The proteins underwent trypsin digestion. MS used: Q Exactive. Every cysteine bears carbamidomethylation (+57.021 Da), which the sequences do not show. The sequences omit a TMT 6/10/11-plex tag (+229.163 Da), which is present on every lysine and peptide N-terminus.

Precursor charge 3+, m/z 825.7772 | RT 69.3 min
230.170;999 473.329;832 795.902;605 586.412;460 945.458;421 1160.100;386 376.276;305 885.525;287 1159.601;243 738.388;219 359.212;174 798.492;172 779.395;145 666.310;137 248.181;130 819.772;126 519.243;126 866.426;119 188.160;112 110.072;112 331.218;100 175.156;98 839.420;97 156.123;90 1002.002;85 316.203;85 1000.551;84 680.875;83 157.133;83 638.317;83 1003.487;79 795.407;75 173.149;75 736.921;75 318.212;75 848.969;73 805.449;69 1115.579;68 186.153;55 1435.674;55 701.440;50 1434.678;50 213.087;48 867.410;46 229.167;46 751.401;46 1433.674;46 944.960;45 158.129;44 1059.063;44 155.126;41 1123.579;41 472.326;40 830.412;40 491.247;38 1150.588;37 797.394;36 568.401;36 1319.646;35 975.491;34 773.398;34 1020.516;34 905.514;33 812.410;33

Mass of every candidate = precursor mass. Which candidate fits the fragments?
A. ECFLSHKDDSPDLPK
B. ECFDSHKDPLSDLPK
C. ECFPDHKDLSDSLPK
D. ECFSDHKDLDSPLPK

(A)

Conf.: 99%
Fragment ions:
immonium H: 110.072
internal PD: 213.087
tag ion: 230.170
a1: 331.218
b1: 359.212
y1: 376.276
y2: 473.329
a2: 491.247
b2: 519.243
y3-18: 568.401
y3: 586.412
a3: 638.317
b3: 666.310
b7^2: 680.875
y4: 701.440
y9^2: 736.921
b8^2: 738.388
a4: 751.401
b4: 779.395
b9^2: 795.902
y5: 798.492
y10^2: 805.449
precursor-18^3: 819.772
b10-18^2: 830.412
b10^2: 839.420
y11^2: 848.969
b5: 866.426
y6: 885.525
y12^2: 905.514
b12^2: 945.458
a6: 975.491
y7: 1000.551
b13^2: 1002.002
b6: 1003.487
y14^2: 1059.063
y8: 1115.579